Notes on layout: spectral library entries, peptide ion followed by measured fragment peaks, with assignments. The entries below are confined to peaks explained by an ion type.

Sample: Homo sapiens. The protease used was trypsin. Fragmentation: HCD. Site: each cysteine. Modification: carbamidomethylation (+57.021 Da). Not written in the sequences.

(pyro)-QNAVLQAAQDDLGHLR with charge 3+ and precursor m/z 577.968
101.07 <3336> Q immonium, 110.07 <1970> H immonium, 143.12 <1874> int. AV-CO, 171.11 <1382> int. AV, 175.12 <6915> y_1+
200.10 <1191> int. QA, 201.12 <2134> int. DL-CO, 226.08 <3311> b_2+, 229.12 <1058> int. DL, 242.15 <5619> int. LQ
269.13 <3971> a_3+, 288.20 <1876> y_2+, 297.12 <10000> b_3+, 313.19 <1544> int. LQA, 368.20 <8119> a_4+
396.19 <8878> b_4+, 468.74 <1999> y_8-NH3++, 482.29 <4829> y_4+, 512.77 <1305> y_9++, 548.28 <3923> y_10++
595.38 <2088> y_5+, 603.31 <6272> y_11-H2O++, 603.81 <8700> y_11-NH3++, 668.85 <4388> y_12++, 710.39 <1842> y_6+
825.42 <4832> y_7+, 953.49 <1306> y_8+, 1024.50 <3526> y_9+, 1095.56 <4210> y_10+
Match confidence: firm

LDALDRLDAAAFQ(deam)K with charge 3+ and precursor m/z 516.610
120.08 <3132> F immonium, 129.10 <1777> y_1-H2O+, 130.09 <1396> y_1-NH3+, 147.11 <2407> y_1+, 159.08 <256> int. DA-CO
187.07 <325> int. DA, 191.12 <367> int. AF-CO, 201.12 <3679> a_2+, 219.11 <316> int. AF, 229.12 <4751> b_2+
249.12 <235> int. FQ(deam)-CO, 258.14 <2087> y_2-H2O+, 276.16 <1569> y_2+, 277.12 <537> int. FQ(deam), 300.16 <1235> b_3+
423.22 <1390> y_3+, 456.25 <263> int. ALDR, 494.26 <1018> y_4+, 510.78 <1451> y_9++, 565.30 <503> y_5+
568.29 <2443> y_10++, 624.83 <2822> y_11++, 636.33 <1249> y_6+, 651.35 <375> y_12-H2O++, 660.35 <10000> y_12++
684.37 <1284> b_6+, 708.86 <829> y_13-H2O++, 709.36 <900> y_13-NH3++, 717.87 <9600> y_13++, 864.44 <414> y_8+
Match confidence: good

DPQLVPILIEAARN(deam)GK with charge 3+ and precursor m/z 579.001
101.07 <4402> Q immonium, 102.06 <526> E immonium, 129.10 <1537> y_1-H2O+, 130.09 <1226> y_1-NH3+, 147.11 <1409> y_1+
169.13 <493> int. VP-CO, 183.15 <4248> int. PI-CO, 185.09 <3589> a_2+, 185.17 <3342> int. LV-CO, 186.12 <426> y_2-H2O+
187.11 <898> y_2-NH3+, 195.08 <998> b_2-H2O+, 197.13 <2010> int. VP, 199.18 <1010> int. IL-CO, 204.13 <2186> y_2+
211.14 <4324> int. PI, 213.09 <1598> b_2+, 213.16 <1683> int. LV, 215.14 <1355> int. IE-CO, 226.12 <1895> int. PQ
227.18 <565> int. IL, 242.15 <1531> int. QL, 243.13 <468> int. IE, 323.14 <969> b_3-H2O+, 324.23 <2134> int. PIL
339.20 <1034> int. PQL, 341.15 <3213> b_3+, 341.22 <1548> int. QLV, 426.24 <436> a_4+, 430.24 <501> y_8++
436.22 <445> b_4-H2O+, 438.27 <911> int. PQLV, 454.23 <2598> b_4+, 475.26 <895> y_4+, 486.78 <1627> y_9++
525.31 <784> a_5+, 543.32 <509> y_10++, 546.30 <1633> y_5+, 553.30 <2852> b_5+, 591.85 <10000> y_11++
617.34 <2659> y_6+, 641.38 <2825> y_12++, 697.92 <1544> y_13++, 746.38 <4180> y_7+, 753.44 <1103> y_14-NH3++
763.44 <409> b_7+, 859.47 <3203> y_8+, 876.52 <457> b_8+, 972.55 <2859> y_9+, 1182.68 <1558> y_11+
Match confidence: firm

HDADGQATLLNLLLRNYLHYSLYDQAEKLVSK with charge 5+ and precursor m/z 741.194
110.07 <5919> H immonium, 129.10 <4575> y_1-H2O+, 130.09 <781> y_1-NH3+, 136.08 <3732> Y immonium, 147.11 <1454> y_1+
234.15 <3267> y_2+, 244.09 <768> int. DQ, 253.09 <4009> b_2+, 312.62 <1761> b_6++, 333.21 <1353> y_3+
348.14 <1444> b_7++, 389.66 <4013> b_8-H2O++, 398.67 <2428> b_8++, 439.16 <1836> b_4+, 442.77 <725> y_8-H2O++
443.26 <1685> y_8-NH3++, 446.20 <3373> b_9-H2O++, 446.30 <1568> y_4+, 451.77 <1573> y_8++, 496.18 <1617> b_5+
560.96 <808> y_14+++, 574.40 <1584> y_5+, 624.24 <5858> b_6+, 690.87 <1807> y_12++, 691.38 <2008> y_12++ 13C
695.28 <4362> b_7+, 703.44 <1465> y_6+, 720.39 <2025> b_19+++, 737.59 <2071> precursor-H2O^5, 737.79 <8352> precursor-NH3^5
737.99 <10000> precursor-NH3^5 13C, 738.19 <8800> precursor-NH3^5 13C2, 738.39 <6667> b_14++, 772.41 <2889> y_13++, 774.47 <2536> y_7+
778.31 <2853> b_8-H2O+, 780.76 <692> y_19+++, 796.33 <3933> b_8+, 818.44 <1791> y_20+++, 840.94 <3626> y_14++
856.15 <1781> y_21+++, 873.47 <701> b_16++, 894.16 <5509> y_22+++, 909.41 <3700> b_9+, 931.86 <4066> y_23+++
934.15 <2819> b_24+++, 934.48 <5383> b_24+++ 13C, 955.01 <1347> b_17++, 976.83 <704> b_25+++, 1003.22 <4658> y_25+++
1011.55 <4271> b_18++, 1017.56 <1508> y_9+, 1026.90 <2472> y_26+++, 1043.51 <786> b_27+++, 1180.62 <1676> y_10+
1380.74 <1340> y_12+
Match confidence: firm

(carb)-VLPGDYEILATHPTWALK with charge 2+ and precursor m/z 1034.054
110.07 <1121> H immonium, 115.09 <2091> a_1+, 129.10 <2061> y_1-H2O+, 130.09 <825> y_1-NH3+, 136.08 <3315> Y immonium
143.08 <4338> b_1+, 147.11 <2399> y_1+, 157.13 <678> int. LA-CO, 159.09 <1215> W immonium, 183.15 <1292> int. LP-CO
185.13 <957> int. LA, 211.15 <931> int. LP, 227.18 <689> int. IL, 256.17 <2025> b_2+, 260.20 <918> y_2+
270.11 <4885> int. PGD, 562.22 <3879> int. PGDYE, 675.30 <3179> int. PGDYEI, 715.41 <3828> y_6+, 852.48 <1159> y_7+
906.48 <10000> y_16++, 953.52 <884> y_8+, 954.51 <757> y_17-NH3++, 963.00 <2625> y_17++, 963.51 <3479> y_17++ 13C
1024.55 <3098> y_9+, 1137.63 <3501> y_10+, 1250.72 <1042> y_11+, 1379.76 <891> y_12+, 1811.90 <3049> y_16+
Match confidence: firm